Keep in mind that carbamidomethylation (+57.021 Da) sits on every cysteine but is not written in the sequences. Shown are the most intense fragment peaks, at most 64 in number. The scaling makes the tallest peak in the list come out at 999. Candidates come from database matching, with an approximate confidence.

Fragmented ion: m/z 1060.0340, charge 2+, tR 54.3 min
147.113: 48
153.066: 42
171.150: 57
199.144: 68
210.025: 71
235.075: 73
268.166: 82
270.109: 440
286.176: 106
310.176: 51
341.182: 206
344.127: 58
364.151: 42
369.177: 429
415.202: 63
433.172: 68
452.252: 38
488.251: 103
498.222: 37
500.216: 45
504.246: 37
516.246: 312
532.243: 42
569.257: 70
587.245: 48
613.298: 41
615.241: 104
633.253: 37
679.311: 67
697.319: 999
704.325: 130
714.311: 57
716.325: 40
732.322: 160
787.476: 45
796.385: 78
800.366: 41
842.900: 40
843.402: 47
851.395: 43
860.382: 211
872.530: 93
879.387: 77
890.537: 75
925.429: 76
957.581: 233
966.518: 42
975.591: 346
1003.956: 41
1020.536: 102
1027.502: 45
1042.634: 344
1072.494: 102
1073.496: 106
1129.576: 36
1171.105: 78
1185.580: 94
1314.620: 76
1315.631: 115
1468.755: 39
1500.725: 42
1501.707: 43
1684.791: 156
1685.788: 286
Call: YGVAIDNTGVYN[+0.9840]SELVLYK
Conf.: 35%
Observed mass: 2118.053 Da
Labelled peaks: 147.113 y1+, 310.176 y2+, 716.325 b7-NH3+, 966.518 y8+, 1129.576 y9+

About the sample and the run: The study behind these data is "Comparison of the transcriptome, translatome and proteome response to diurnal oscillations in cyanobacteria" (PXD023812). Taxon: Synechocystis sp. PCC 6803 substr. GT-I. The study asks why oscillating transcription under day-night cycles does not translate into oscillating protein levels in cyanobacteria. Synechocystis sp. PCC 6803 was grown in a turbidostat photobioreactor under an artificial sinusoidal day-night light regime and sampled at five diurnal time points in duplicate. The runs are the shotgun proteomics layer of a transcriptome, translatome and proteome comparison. Recorded for this sample: strain: PCC 6803 substrain GT-I; material: cells; medium: BG-11; setting: turbidostat photobioreactor, artificial day-night light regime, 7% CO2. Digestion: trypsin. Measured on Q Exactive HF (HCD).